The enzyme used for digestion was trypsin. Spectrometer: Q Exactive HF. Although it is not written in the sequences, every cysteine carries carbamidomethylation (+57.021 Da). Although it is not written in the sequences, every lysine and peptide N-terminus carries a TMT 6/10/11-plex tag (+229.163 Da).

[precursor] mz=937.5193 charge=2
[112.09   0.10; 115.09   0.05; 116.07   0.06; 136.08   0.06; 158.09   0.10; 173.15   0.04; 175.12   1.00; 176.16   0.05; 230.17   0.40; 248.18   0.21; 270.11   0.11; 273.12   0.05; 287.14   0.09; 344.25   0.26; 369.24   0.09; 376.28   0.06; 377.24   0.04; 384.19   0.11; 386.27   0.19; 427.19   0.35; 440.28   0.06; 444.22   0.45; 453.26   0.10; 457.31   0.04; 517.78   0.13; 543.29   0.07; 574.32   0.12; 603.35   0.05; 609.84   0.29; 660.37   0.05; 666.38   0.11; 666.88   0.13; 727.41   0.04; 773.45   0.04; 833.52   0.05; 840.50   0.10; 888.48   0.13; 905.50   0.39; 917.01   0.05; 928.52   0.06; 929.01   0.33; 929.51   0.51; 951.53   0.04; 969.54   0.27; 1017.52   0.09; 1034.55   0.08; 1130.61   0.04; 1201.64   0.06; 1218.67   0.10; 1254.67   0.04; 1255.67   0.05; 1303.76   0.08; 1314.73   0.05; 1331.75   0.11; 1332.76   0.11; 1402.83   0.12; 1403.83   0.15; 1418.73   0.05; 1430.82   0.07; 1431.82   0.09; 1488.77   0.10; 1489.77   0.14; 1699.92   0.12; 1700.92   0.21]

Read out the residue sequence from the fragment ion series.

The precursor sits at m/z 937.5193 with charge 2+, so the neutral mass is 1873.024 Da.

y series, read from the C-terminus, starting from water plus a proton (19.018):
y1 175.12: +156.10 = R
y ion 444.22: +269.10 = a gap that this step does not resolve
y ion 543.29: +99.07 = V
y ion 727.41: +184.12 = a gap that fits A + L/I (order open)
y ion 840.50: +113.09 = L/I
y ion 969.54: +129.04 = E
y ion 1254.67: +285.13 = a gap that fits E + R, or V + W (order open)
y ion 1488.77: +234.10 = a gap that fits A + Y, or F + S, or H + P (order open)
Gap between the last y ion and the whole peptide (MH+): 385.26 = R with the terminal +229.16

b ions: N-terminus first, starting mass one proton (1.007):
b1 386.27: +385.26 = R with the terminal +229.16
b2 457.31: +71.04 = A
b ion 905.50: +448.19 = a gap that this step does not resolve
b ion 1034.55: +129.05 = E
b ion 1218.67: +184.12 = a gap that fits A + L/I (order open)
b ion 1331.75: +113.08 = L/I
b ion 1430.82: +99.07 = V
b ion 1699.92: +269.10 = a gap that this step does not resolve
What is left from the last b ion to MH+ less water: 156.10 = R

b 457.31 plus y 1254.67 differs from the neutral mass plus two protons by 163.06 = Y
b 1218.67 plus y 727.41 differs from the neutral mass plus two protons by 71.04 = A

Partial sequence: RAY[285.13]ELALV[269.10]R. Mass does not tell L from I, so L stands for either.

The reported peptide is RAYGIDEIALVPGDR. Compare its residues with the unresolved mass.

285.13 Da is GID, whose residues add up to 285.132.
269.10 Da is PGD, whose residues add up to 269.101.
The peptide's calculated mass is 1873.026 Da.

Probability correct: 99%
Ion assignments: y1 = 175.12; p-NH3(2+) iso1 = 929.51; y4 = 444.22; whole tag = 230.17; b6 = 905.50; y4-NH3 = 427.19; p-NH3(2+) = 929.01; b9(2+) = 609.84; y9 = 969.54; b14 iso1 = 1700.92; b1 = 386.27; a11 iso1 = 1403.83; y14 iso1 = 1489.77; b6-NH3 = 888.48; b7(2+) = 517.78; b10(2+) iso1 = 666.88; a11 = 1402.83; b8(2+) = 574.32; b14 = 1699.92; b10 iso1 = 1332.76; b10 = 1331.75; int PGD = 270.11; b10(2+) = 666.38; immonium R-NH3 = 112.09; y1-NH3 = 158.09; y14 = 1488.77; b9 = 1218.67; y8 = 840.50; b7-NH3 = 1017.52; b11 iso1 = 1431.82; a10 = 1303.76; b7 = 1034.55; b11 = 1430.82; y5 = 543.29; immonium Y = 136.08; b9-NH3 = 1201.64; p-H2O(2+) = 928.52; b2-NH3 = 440.28; b4-NH3 = 660.37; b3-NH3 = 603.35; b10-NH3 = 1314.73; y12 iso1 = 1255.67; y2-NH3 = 273.12; y7 = 727.41; b5-NH3 = 773.45; b8-NH3 = 1130.61; b2 = 457.31; y12 = 1254.67; y9-H2O = 951.53